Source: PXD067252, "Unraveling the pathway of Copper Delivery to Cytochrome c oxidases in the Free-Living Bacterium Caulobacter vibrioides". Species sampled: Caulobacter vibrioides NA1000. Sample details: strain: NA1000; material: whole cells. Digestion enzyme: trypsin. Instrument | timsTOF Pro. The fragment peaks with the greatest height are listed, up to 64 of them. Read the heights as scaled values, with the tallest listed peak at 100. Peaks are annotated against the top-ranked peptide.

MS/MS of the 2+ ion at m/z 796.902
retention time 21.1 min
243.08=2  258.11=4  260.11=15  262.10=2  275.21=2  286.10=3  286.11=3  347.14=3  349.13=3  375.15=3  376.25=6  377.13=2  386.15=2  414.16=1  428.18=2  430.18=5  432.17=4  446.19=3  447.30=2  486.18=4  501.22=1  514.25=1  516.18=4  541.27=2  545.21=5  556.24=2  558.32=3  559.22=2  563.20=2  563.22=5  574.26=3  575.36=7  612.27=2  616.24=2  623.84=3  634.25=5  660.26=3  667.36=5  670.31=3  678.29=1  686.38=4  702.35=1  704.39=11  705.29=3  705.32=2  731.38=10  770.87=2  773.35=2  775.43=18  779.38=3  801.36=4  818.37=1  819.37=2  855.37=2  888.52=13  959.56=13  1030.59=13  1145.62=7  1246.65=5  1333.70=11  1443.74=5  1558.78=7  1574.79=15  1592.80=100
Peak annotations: 243.08 b2-NH3, 260.11 b2, 275.21 y2, 347.14 b3, 375.15 STDA internal, 376.25 y3, 430.18 b4-H2O, 432.17 QSTD internal, 447.30 y4, 545.21 b5-H2O, 558.32 y5-NH3, 563.22 b5, 575.36 y5, 616.24 b6-H2O, 623.84 y12^2+, 634.25 b6, 667.36 y13^2+, 686.38 y6-H2O, 704.39 y6, 705.29 b7, 731.38 y14^2+, 775.43 y7, 801.36 b8-NH3, 818.37 b8, 888.52 y8, 959.56 y9, 1030.59 y10, 1145.62 y11, 1246.65 y12, 1333.70 y13, 1443.74 y14-H2O, 1592.80 parent
Best match: MQSTDAALAEQATKK (99%)
PTMs: none | Molecular formula: C65H113N19O25S | Intensity explained: 76% | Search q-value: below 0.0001 | Organism: Caulobacter vibrioides | Precursor neutral mass: 1591.789 Da